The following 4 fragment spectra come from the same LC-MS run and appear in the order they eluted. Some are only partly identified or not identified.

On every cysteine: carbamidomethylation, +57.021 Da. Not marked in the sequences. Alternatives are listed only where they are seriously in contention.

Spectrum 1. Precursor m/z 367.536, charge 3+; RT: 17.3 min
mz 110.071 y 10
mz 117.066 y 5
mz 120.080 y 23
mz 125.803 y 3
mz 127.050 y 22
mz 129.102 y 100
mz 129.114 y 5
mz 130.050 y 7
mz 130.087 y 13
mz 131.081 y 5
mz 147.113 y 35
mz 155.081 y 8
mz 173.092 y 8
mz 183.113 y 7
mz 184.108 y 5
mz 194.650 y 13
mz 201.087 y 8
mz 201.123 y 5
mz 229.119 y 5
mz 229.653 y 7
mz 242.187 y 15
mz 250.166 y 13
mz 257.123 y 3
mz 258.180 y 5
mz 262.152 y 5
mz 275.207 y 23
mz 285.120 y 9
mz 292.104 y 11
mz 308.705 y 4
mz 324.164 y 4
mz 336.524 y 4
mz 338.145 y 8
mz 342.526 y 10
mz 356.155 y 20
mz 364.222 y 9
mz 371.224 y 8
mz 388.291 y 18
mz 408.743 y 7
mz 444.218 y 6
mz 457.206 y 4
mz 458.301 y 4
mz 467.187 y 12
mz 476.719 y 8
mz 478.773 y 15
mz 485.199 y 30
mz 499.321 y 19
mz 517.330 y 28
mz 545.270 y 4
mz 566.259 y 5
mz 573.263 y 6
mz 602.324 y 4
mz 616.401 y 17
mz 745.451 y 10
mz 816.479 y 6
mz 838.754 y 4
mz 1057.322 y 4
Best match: GSGT(-18.01)AEVELKK
Match confidence: medium, 80%
Lower-ranked matches: GS(-18.01)GTAEVELKK [very low, 5%]
Explained peaks (best match):
mz 110.071 y 10 label unknown
mz 117.066 y 5 label a2
mz 120.080 y 23 label unknown
mz 125.803 y 3 label unknown
mz 127.050 y 22 label b2-18
mz 129.102 y 100 label y1-18
mz 129.114 y 5 label unknown
mz 130.050 y 7 label unknown
mz 130.087 y 13 label y1-17
mz 131.081 y 5 label unknown
mz 147.113 y 35 label y1
mz 155.081 y 8 label internal T(-18.01)A
mz 173.092 y 8 label internal AE-28
mz 183.113 y 7 label unknown
mz 184.108 y 5 label unknown
mz 194.650 y 13 label y3(2+)
mz 201.087 y 8 label internal AE
mz 201.123 y 5 label internal EV-28
mz 229.119 y 5 label internal EV
mz 229.653 y 7 label unknown
mz 242.187 y 15 label internal LK
mz 250.166 y 13 label y4-18(2+)
mz 257.123 y 3 label a4
mz 258.180 y 5 label y2-17
mz 262.152 y 5 label unknown
mz 275.207 y 23 label y2
mz 285.120 y 9 label b4
mz 292.104 y 11 label unknown
mz 308.705 y 4 label y5(2+)
mz 324.164 y 4 label unknown
mz 336.524 y 4 label unknown
mz 338.145 y 8 label b5-18
mz 342.526 y 10 label unknown
mz 356.155 y 20 label b5
mz 364.222 y 9 label y6-18(2+)
mz 371.224 y 8 label unknown
mz 388.291 y 18 label y3
mz 408.743 y 7 label y7(2+)
mz 444.218 y 6 label unknown
mz 457.206 y 4 label a6
mz 458.301 y 4 label unknown
mz 467.187 y 12 label b6-18
mz 476.719 y 8 label unknown
mz 478.773 y 15 label y9(2+)
mz 485.199 y 30 label b6
mz 499.321 y 19 label y4-18
mz 517.330 y 28 label y4
mz 545.270 y 4 label unknown
mz 566.259 y 5 label b7-18
mz 573.263 y 6 label unknown
mz 602.324 y 4 label unknown
mz 616.401 y 17 label y5
mz 745.451 y 10 label y6
mz 816.479 y 6 label y7
mz 838.754 y 4 label unknown
mz 1057.322 y 4 label unknown

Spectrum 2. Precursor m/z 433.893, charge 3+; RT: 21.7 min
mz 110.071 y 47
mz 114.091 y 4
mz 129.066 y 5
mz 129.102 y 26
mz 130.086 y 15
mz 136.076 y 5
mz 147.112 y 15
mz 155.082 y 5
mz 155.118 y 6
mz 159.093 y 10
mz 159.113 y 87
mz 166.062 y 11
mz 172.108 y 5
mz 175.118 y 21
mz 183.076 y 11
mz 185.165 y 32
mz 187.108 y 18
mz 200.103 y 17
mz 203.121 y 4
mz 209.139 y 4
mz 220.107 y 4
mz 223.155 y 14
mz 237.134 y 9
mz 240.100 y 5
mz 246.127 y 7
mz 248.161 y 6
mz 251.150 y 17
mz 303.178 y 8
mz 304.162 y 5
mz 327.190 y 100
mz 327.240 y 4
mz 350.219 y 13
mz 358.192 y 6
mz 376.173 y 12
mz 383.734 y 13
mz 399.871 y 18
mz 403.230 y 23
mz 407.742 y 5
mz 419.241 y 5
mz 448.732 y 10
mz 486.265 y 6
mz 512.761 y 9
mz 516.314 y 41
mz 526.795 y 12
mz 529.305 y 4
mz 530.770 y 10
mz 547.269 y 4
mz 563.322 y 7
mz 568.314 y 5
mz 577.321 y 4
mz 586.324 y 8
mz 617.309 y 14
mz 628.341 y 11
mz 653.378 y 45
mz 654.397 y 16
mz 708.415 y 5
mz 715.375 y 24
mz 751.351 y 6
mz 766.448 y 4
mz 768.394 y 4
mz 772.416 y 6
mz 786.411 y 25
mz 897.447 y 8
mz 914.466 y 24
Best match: SVAQQASLT(-18.01)EQR
Match confidence: low, 60%
Lower-ranked matches: SVAQQASLTE(-18.01)QR [very low, 20%]
Explained peaks (best match):
mz 110.071 y 47 label unknown
mz 114.091 y 4 label unknown
mz 129.066 y 5 label unknown
mz 129.102 y 26 label unknown
mz 130.086 y 15 label unknown
mz 136.076 y 5 label unknown
mz 147.112 y 15 label unknown
mz 155.082 y 5 label unknown
mz 155.118 y 6 label unknown
mz 159.093 y 10 label unknown
mz 159.113 y 87 label a2
mz 166.062 y 11 label unknown
mz 172.108 y 5 label unknown
mz 175.118 y 21 label y1
mz 183.076 y 11 label unknown
mz 185.165 y 32 label unknown
mz 187.108 y 18 label b2
mz 200.103 y 17 label unknown
mz 203.121 y 4 label unknown
mz 209.139 y 4 label unknown
mz 220.107 y 4 label unknown
mz 223.155 y 14 label unknown
mz 237.134 y 9 label unknown
mz 240.100 y 5 label unknown
mz 246.127 y 7 label unknown
mz 248.161 y 6 label unknown
mz 251.150 y 17 label unknown
mz 303.178 y 8 label y2
mz 304.162 y 5 label unknown
mz 327.190 y 100 label unknown
mz 327.240 y 4 label unknown
mz 350.219 y 13 label unknown
mz 358.192 y 6 label y6(2+)
mz 376.173 y 12 label unknown
mz 383.734 y 13 label unknown
mz 399.871 y 18 label unknown
mz 403.230 y 23 label unknown
mz 407.742 y 5 label unknown
mz 419.241 y 5 label unknown
mz 448.732 y 10 label y8-18(2+)
mz 486.265 y 6 label unknown
mz 512.761 y 9 label y9-18(2+)
mz 516.314 y 41 label unknown
mz 526.795 y 12 label unknown
mz 529.305 y 4 label unknown
mz 530.770 y 10 label unknown
mz 547.269 y 4 label unknown
mz 563.322 y 7 label unknown
mz 568.314 y 5 label unknown
mz 577.321 y 4 label unknown
mz 586.324 y 8 label unknown
mz 617.309 y 14 label unknown
mz 628.341 y 11 label y5
mz 653.378 y 45 label unknown
mz 654.397 y 16 label unknown
mz 708.415 y 5 label unknown
mz 715.375 y 24 label y6
mz 751.351 y 6 label unknown
mz 766.448 y 4 label unknown
mz 768.394 y 4 label b8-17
mz 772.416 y 6 label unknown
mz 786.411 y 25 label y7
mz 897.447 y 8 label y8-17
mz 914.466 y 24 label y8

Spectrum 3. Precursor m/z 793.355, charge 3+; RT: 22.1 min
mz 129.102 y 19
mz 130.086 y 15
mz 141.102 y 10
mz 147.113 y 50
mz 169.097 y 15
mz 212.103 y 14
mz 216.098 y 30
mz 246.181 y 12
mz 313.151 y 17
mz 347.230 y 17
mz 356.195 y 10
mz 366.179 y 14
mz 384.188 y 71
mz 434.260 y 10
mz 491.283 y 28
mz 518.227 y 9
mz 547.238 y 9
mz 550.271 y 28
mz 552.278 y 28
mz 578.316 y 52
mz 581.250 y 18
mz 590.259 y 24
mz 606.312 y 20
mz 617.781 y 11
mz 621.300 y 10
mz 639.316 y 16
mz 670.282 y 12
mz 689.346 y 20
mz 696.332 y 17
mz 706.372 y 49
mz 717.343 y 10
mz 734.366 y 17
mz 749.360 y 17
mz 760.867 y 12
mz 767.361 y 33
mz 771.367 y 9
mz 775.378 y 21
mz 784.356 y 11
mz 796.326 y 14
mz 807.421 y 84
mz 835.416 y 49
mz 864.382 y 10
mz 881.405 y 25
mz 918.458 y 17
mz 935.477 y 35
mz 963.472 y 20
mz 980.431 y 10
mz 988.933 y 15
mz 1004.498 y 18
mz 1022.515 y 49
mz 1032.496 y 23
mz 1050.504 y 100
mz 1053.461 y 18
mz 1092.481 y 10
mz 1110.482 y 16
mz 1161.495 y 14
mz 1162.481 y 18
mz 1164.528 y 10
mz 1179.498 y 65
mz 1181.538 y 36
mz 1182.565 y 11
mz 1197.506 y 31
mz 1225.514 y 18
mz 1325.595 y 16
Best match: APNTPASGANGDGSMS(+27.99)QTQSGSTVK
Match confidence: medium, 80%
Explained peaks:
mz 129.102 y 19 label y1-18
mz 130.086 y 15 label y1-17
mz 141.102 y 10 label a2
mz 147.113 y 50 label y1
mz 169.097 y 15 label b2
mz 212.103 y 14 label internal PN
mz 216.098 y 30 label internal NT
mz 246.181 y 12 label y2
mz 313.151 y 17 label internal PNT
mz 347.230 y 17 label y3
mz 356.195 y 10 label a4
mz 366.179 y 14 label b4-18
mz 384.188 y 71 label b4
mz 434.260 y 10 label y4
mz 491.283 y 28 label y5
mz 518.227 y 9 label unknown
mz 547.238 y 9 label unknown
mz 550.271 y 28 label unknown
mz 552.278 y 28 label b6
mz 578.316 y 52 label y6
mz 581.250 y 18 label unknown
mz 590.259 y 24 label unknown
mz 606.312 y 20 label unknown
mz 617.781 y 11 label unknown
mz 621.300 y 10 label b7-18
mz 639.316 y 16 label b7
mz 670.282 y 12 label unknown
mz 689.346 y 20 label y7-17
mz 696.332 y 17 label b8
mz 706.372 y 49 label y7
mz 717.343 y 10 label unknown
mz 734.366 y 17 label unknown
mz 749.360 y 17 label b9-18
mz 760.867 y 12 label unknown
mz 767.361 y 33 label b9
mz 771.367 y 9 label unknown
mz 775.378 y 21 label unknown
mz 784.356 y 11 label unknown
mz 796.326 y 14 label unknown
mz 807.421 y 84 label y8
mz 835.416 y 49 label unknown
mz 864.382 y 10 label b10-17
mz 881.405 y 25 label b10
mz 918.458 y 17 label y9-17
mz 935.477 y 35 label y9
mz 963.472 y 20 label unknown
mz 980.431 y 10 label unknown
mz 988.933 y 15 label y21-18(2+)
mz 1004.498 y 18 label unknown
mz 1022.515 y 49 label unknown
mz 1032.496 y 23 label y10-18
mz 1050.504 y 100 label y10
mz 1053.461 y 18 label b12
mz 1092.481 y 10 label b13-18
mz 1110.482 y 16 label b13
mz 1161.495 y 14 label unknown
mz 1162.481 y 18 label unknown
mz 1164.528 y 10 label y11-17
mz 1179.498 y 65 label b14-18
mz 1181.538 y 36 label y11
mz 1182.565 y 11 label unknown
mz 1197.506 y 31 label b14
mz 1225.514 y 18 label unknown
mz 1325.595 y 16 label y13

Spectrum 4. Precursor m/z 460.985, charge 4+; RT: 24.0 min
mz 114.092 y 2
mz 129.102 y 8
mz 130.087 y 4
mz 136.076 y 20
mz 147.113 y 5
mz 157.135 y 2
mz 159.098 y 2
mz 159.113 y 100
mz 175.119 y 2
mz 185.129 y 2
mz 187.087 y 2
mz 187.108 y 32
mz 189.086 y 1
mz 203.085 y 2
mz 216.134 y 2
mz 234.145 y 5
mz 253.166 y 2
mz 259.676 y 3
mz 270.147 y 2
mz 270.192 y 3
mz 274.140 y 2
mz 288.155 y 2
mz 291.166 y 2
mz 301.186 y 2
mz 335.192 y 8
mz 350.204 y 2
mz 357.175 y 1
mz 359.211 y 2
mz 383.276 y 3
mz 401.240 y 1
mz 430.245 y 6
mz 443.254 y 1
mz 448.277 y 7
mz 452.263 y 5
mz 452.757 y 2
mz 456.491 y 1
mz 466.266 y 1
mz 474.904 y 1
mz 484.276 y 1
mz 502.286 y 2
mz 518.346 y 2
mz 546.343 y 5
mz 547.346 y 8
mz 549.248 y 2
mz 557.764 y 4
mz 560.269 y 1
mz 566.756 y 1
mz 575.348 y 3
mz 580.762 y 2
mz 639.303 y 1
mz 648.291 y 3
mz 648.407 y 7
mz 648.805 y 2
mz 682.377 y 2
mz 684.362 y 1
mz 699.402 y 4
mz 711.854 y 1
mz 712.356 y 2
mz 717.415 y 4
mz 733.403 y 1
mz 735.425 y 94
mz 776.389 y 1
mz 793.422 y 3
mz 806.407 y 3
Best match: LRIYYTT(-18.01)ERDEQGSK
Match confidence: very low, 25%
Lower-ranked matches: LRIYYT(-18.01)TERDEQGSK [very low, 15%]; LRIYYTTERD(-18.01)EQGSK [very low, 10%]; LRIYYTTE(-18.01)RDEQGSK [very low, 10%]
Explained peaks (best match):
mz 114.092 y 2 label unknown
mz 129.102 y 8 label y1-18
mz 130.087 y 4 label y1-17
mz 136.076 y 20 label Imm-Y
mz 147.113 y 5 label y1
mz 157.135 y 2 label unknown
mz 159.098 y 2 label unknown
mz 159.113 y 100 label unknown
mz 175.119 y 2 label unknown
mz 185.129 y 2 label unknown
mz 187.087 y 2 label unknown
mz 187.108 y 32 label unknown
mz 189.086 y 1 label unknown
mz 203.085 y 2 label unknown
mz 216.134 y 2 label y2-18
mz 234.145 y 5 label y2
mz 253.166 y 2 label b2-17
mz 259.676 y 3 label unknown
mz 270.147 y 2 label unknown
mz 270.192 y 3 label b2
mz 274.140 y 2 label y3-17
mz 288.155 y 2 label unknown
mz 291.166 y 2 label y3
mz 301.186 y 2 label unknown
mz 335.192 y 8 label unknown
mz 350.204 y 2 label unknown
mz 357.175 y 1 label unknown
mz 359.211 y 2 label unknown
mz 383.276 y 3 label b3
mz 401.240 y 1 label unknown
mz 430.245 y 6 label unknown
mz 443.254 y 1 label unknown
mz 448.277 y 7 label unknown
mz 452.263 y 5 label unknown
mz 452.757 y 2 label unknown
mz 456.491 y 1 label unknown
mz 466.266 y 1 label unknown
mz 474.904 y 1 label b11(3+)
mz 484.276 y 1 label unknown
mz 502.286 y 2 label unknown
mz 518.346 y 2 label a4
mz 546.343 y 5 label b4
mz 547.346 y 8 label unknown
mz 549.248 y 2 label unknown
mz 557.764 y 4 label y10-18(2+)
mz 560.269 y 1 label unknown
mz 566.756 y 1 label unknown
mz 575.348 y 3 label unknown
mz 580.762 y 2 label unknown
mz 639.303 y 1 label unknown
mz 648.291 y 3 label y11(2+)
mz 648.407 y 7 label unknown
mz 648.805 y 2 label unknown
mz 682.377 y 2 label unknown
mz 684.362 y 1 label unknown
mz 699.402 y 4 label unknown
mz 711.854 y 1 label b11(2+)
mz 712.356 y 2 label b11(2+) 13C
mz 717.415 y 4 label unknown
mz 733.403 y 1 label unknown
mz 735.425 y 94 label unknown
mz 776.389 y 1 label unknown
mz 793.422 y 3 label b6-17
mz 806.407 y 3 label unknown

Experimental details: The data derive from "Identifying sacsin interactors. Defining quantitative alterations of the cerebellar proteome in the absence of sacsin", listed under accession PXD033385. The study covers Homo sapiens and Mus musculus. The study asks what sacsin, the protein lost in the neurodegenerative ataxia ARSACS, does in neurons. Endogenous sacsin was immunoprecipitated from SH-SY5Y cells differentiated into neurons, with SACS knockout cells as the negative control, to find its interactors. Label-free proteomics compared cerebella of 5-month-old Sacs knockout and wild-type mice (3 each, each injected twice). Sample details: strain: C57BL/6; material: cerebellum; genotype: wild type; extract: whole tissue lysate (8 M urea); method: Orbitrap Exploris 480. The digestion used trypsin. Fragmented using HCD.